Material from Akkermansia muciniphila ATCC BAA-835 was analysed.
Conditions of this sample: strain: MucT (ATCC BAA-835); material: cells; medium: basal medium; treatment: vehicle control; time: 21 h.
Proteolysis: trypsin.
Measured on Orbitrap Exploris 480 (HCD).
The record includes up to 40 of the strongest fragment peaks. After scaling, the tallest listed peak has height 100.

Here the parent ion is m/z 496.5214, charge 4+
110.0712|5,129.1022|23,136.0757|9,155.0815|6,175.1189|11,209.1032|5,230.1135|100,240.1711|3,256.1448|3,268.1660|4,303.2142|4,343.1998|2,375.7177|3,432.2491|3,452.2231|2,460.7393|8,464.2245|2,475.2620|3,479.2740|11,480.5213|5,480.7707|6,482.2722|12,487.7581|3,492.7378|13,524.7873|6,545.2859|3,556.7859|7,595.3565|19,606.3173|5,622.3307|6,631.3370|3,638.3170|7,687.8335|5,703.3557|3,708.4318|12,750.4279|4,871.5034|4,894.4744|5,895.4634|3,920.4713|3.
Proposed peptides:
* LRPDLIYKGPM(+15.99)NHEKR | 99%
Formula: C87H143N27O24S; Cleavages seen: 8 of 15; Source protein: Beta-hexosaminidase Amuc_2136 (Amuc_2136, B2UPR7); Observed mass: 1982.056 Da; Order not fixed by the main ion series: L1-D4, P10-E14
Fragment matches:
110.0712|5 <imm(H)>,129.1022|23 <?>,136.0757|9 <imm(Y)>,155.0815|6 <?>,175.1189|11 <y1>,209.1032|5 <?>,230.1135|100 <?>,240.1711|3 <?>,256.1448|3 <?>,268.1660|4 <?>,303.2142|4 <y2>,343.1998|2 <?>,375.7177|3 <?>,432.2491|3 <?>,452.2231|2 <?>,460.7393|8 <y8-CH4SO++>,464.2245|2 <y7++>,475.2620|3 <?>,479.2740|11 <?>,480.5213|5 <precursor-CH4SO++++>,480.7707|6 <precursor-CH4SO++++ iso1>,482.2722|12 <b4>,487.7581|3 <?>,492.7378|13 <y8++>,524.7873|6 <y9-CH4SO++>,545.2859|3 <?>,556.7859|7 <y9++>,595.3565|19 <b5>,606.3173|5 <y10-CH4SO++>,622.3307|6 <?>,631.3370|3 <?>,638.3170|7 <y10++>,687.8335|5 <?>,703.3557|3 <?>,708.4318|12 <?>,750.4279|4 <?>,871.5034|4 <b7>,894.4744|5 <?>,895.4634|3 <?>,920.4713|3 <y8-CH4SO>.